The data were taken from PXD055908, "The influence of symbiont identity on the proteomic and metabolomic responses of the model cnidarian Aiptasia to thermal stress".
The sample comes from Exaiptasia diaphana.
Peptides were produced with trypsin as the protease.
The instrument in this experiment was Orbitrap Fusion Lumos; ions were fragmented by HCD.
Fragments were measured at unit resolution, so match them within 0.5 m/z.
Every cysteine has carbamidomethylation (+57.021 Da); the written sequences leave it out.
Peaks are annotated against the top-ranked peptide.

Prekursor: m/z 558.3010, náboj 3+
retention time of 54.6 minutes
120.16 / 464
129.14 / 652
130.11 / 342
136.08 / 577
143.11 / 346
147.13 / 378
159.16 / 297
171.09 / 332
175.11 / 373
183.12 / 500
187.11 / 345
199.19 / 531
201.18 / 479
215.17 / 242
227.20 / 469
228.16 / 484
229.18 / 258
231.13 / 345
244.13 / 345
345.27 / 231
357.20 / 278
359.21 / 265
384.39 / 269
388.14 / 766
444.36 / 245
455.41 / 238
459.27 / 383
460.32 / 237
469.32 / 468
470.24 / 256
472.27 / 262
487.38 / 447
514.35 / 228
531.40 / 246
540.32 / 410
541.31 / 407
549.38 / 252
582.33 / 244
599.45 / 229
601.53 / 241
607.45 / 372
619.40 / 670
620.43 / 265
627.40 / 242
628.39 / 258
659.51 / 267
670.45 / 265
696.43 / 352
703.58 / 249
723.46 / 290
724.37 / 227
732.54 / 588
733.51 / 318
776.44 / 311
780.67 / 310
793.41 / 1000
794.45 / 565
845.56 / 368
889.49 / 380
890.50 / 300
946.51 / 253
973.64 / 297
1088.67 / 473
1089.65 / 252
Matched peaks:
129.14,y1-H2O
147.13,y1
159.16,imm W
228.16,b2
357.20,b3
459.27,y8(2+)
472.27,b4
487.38,y9(2+)
514.35,y4-H2O
601.53,y11(2+)
619.40,y5
620.43,y5 iso1
723.46,y13(2+)
732.54,y6
733.51,y6 iso1
780.67,y14(2+)
845.56,y7
973.64,y9
1088.67,y10
1089.65,y10 iso1
Suggested sequence: LNEDIDGAIISAWKK
Conf.: 99%
Molecular formula: C75H121N19O24 | Calculated mass: 1671.8832 Da | Share of listed intensity explained: 32% | Bonds covered: 11 of 14 | Protein: Alanine--tRNA ligase (A0A913XWS2) | Taxon: Exaiptasia diaphana | Precursor neutral mass: 1671.881 Da | Residues whose order the peaks leave open: S11-K14